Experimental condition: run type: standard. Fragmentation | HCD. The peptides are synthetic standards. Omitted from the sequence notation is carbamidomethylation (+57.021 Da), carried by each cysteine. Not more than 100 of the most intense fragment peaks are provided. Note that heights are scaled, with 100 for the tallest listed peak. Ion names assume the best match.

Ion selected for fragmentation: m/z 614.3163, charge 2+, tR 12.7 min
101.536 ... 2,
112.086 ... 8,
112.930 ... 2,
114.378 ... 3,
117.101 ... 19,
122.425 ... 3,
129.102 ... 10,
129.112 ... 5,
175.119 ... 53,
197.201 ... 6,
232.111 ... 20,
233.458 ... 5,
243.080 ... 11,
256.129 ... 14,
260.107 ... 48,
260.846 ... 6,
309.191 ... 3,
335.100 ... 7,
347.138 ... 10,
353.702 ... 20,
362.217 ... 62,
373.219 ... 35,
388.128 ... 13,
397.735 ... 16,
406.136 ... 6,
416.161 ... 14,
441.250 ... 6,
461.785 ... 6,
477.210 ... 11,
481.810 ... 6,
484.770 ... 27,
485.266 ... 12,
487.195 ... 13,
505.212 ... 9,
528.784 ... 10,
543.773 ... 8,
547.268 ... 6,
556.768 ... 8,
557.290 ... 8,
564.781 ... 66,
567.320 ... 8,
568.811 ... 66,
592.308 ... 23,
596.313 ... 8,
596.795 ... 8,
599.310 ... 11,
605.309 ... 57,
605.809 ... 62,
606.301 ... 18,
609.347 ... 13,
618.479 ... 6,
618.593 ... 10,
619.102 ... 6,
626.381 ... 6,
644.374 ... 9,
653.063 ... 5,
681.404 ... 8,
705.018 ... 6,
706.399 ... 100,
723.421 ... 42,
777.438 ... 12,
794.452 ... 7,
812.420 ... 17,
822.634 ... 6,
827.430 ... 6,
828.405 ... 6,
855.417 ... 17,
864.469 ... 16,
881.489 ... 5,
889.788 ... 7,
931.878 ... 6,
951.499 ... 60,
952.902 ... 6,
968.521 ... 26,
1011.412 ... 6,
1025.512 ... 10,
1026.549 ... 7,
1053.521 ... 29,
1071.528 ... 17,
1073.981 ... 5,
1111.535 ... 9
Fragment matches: 112.086 imm R-NH3 | 129.112 imm R | 175.119 y1 | 232.111 a2 | 256.129 SAP internal | 260.107 b2 | 335.100 CSS internal | 347.138 b3 | 353.702 y6-NH3^2 | 362.217 y6^2 | 373.219 y3 | 397.735 y7^2 | 416.161 b4-H2O | 441.250 y8^2 | 477.210 a5 | 484.770 y9^2 | 487.195 b5-H2O | 505.212 b5 | 564.781 y10^2 | 605.309 precursor-H2O^2 | 605.809 precursor-NH3^2 | 609.347 y5-NH3 | 626.381 y5 | 706.399 y6-NH3 | 723.421 y6 | 777.438 y7-NH3 | 794.452 y7 | 855.417 b8 | 864.469 y8-NH3 | 881.489 y8 | 951.499 y9-NH3 | 968.521 y9 | 1053.521 b10 | 1111.535 y10-NH3
Top hit: VCSSAPPRPTR (confidence 0.99)
Modifications: only the fixed ones | Molecular formula: C50H86N18O16S | Monoisotopic mass: 1226.6190 Da | Intensity explained: 67%